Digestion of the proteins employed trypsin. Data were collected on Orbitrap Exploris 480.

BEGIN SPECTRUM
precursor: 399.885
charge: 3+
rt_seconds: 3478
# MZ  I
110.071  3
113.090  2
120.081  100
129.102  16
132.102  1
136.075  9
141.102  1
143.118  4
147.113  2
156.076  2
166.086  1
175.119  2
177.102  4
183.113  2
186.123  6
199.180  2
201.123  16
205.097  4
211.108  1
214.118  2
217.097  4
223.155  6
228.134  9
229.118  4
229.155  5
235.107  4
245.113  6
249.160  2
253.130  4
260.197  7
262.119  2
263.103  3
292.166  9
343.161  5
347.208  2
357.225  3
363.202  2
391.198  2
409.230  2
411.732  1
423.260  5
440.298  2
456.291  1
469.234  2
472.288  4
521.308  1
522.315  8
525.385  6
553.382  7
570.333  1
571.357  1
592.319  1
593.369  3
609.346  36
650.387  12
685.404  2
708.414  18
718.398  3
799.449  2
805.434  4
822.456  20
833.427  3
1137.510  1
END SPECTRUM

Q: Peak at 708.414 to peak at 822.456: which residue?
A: The match is asparagine (N): gap 114.042, residue mass 114.043.

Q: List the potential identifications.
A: FDINVSLRPH
P(correct): 99%
Other contenders: n/a

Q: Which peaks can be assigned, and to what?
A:
immonium H: 110.071
immonium F: 120.081
y1+: 156.076
internal SL-H2O: 183.113
internal NV-CO: 186.123
internal SL: 201.123
internal NV: 214.118
internal IN: 228.134
internal DI: 229.118
a2+: 235.107
y2+: 253.130
b2+: 263.103
internal DIN: 343.161
internal SLR: 357.225
y3+: 409.230
y7++: 411.732
internal VSLR: 456.291
y4+: 522.315
y5-NH3+: 592.319
y5+: 609.346
y6+: 708.414
y7-NH3+: 805.434
y7+: 822.456

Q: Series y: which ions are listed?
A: y1, y2, y3, y4, y5, y6 and y7.

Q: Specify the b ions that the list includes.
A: b2.

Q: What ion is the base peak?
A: The signal at m/z 120.081 corresponds to immonium F, namely the immonium ion of phenylalanine.

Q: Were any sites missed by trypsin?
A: None present.